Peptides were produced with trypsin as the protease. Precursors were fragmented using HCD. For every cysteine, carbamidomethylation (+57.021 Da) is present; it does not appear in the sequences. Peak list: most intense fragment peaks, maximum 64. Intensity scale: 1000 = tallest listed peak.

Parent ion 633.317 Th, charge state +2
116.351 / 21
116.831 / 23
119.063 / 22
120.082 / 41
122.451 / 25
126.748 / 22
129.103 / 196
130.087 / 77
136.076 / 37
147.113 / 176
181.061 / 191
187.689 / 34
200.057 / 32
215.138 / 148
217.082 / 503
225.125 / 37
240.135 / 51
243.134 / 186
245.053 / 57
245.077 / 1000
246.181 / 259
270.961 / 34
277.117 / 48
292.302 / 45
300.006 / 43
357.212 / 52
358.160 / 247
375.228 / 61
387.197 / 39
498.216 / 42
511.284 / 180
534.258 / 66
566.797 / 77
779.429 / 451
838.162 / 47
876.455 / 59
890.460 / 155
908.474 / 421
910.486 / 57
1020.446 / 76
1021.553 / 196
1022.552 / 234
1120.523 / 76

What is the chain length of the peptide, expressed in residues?
10 residues.

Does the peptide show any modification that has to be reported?
None.

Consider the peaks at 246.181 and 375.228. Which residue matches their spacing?
Subtraction gives 129.047, which matches the residue mass of glutamate (E) (129.043).

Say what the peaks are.
245.077 is b2 | 217.082 is a2 | 779.429 is y6 | 908.474 is y7 | 246.181 is y2 | 358.160 is b3 | 1022.552 is y8 13C | 129.103 is y1-H2O | 1021.553 is y8 | 243.134 is int EL | 511.284 is y8++ | 147.113 is y1 | 890.460 is y7-H2O | 215.138 is int EL-CO | 130.087 is y1-NH3 | 566.797 is y9-H2O++ | 1020.446 is b8 | 534.258 is int EFEK | 375.228 is y3 | 357.212 is y3-H2O | 277.117 is int EF | 120.082 is F immonium | 225.125 is int EL-H2O

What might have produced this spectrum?
DELEFEKEVK
Posterior probability: 0.99
Other possibilities: none found

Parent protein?
Fasciculation and elongation protein zeta-1 (FEZ1, Q99689), residues 258 to 267 (shared; other genes: 1).

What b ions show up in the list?
b2, b3 and b8.